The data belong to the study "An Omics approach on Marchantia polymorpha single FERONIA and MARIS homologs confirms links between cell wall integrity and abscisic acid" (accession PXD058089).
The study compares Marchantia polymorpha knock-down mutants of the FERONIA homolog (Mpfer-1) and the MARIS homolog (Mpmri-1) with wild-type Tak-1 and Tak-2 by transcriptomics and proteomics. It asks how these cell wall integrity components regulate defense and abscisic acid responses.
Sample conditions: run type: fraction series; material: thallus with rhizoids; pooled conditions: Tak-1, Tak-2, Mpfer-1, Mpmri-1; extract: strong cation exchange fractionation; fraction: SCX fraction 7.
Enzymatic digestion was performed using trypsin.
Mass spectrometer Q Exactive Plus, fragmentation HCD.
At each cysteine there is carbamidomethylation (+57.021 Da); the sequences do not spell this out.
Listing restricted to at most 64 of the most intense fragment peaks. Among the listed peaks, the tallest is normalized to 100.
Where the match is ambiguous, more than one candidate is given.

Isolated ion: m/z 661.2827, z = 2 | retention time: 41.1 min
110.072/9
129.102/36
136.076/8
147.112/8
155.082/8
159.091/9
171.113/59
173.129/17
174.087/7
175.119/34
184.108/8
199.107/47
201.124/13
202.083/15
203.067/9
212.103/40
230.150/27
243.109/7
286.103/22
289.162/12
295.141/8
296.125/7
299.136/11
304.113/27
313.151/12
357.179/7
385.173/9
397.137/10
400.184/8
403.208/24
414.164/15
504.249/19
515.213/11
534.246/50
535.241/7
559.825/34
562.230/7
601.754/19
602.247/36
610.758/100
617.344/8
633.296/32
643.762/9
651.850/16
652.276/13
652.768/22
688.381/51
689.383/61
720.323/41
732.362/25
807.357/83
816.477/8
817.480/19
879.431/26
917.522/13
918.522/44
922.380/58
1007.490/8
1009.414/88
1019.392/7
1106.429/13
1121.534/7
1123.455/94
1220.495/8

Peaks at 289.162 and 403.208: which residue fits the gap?
A gap of 114.046 fits asparagine (N), residue mass 114.043.

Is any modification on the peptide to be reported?
No modifications to list.

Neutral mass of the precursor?
1320.551 Da = 2 × (m/z − 1.00728).

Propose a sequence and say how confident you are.
TPNSDSWMNNR, near certain

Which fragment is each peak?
[(610.758, "y10++"), (1123.455, "y9"), (1009.414, "y8"), (807.357, "y6"), (171.113, "a2"), (922.380, "y7"), (534.246, "y4"), (199.107, "b2"), (720.323, "y5"), (212.103, "int(PN)"), (602.247, "b6"), (175.119, "y1"), (403.208, "y3"), (652.768, "prec-NH3++"), (601.754, "y10-H2O++"), (414.164, "int(PNSD)"), (202.083, "int(NS)"), (652.276, "prec-H2O++"), (1106.429, "y9-NH3"), (289.162, "y2"), (313.151, "b3"), (299.136, "int(PNS)"), (515.213, "b5"), (159.091, "W immonium"), (295.141, "b3-H2O"), (1220.495, "y10"), (400.184, "b4"), (184.108, "int(PN-CO)"), (562.230, "y9++"), (174.087, "int(NS-CO)"), (296.125, "b3-NH3")]
Probably mixed in: SDTVTKPTALMR, charge 2, m/z 660.35; its peaks: b2 203.067, b3 304.113, y6 688.381, y7 816.477, y8 917.522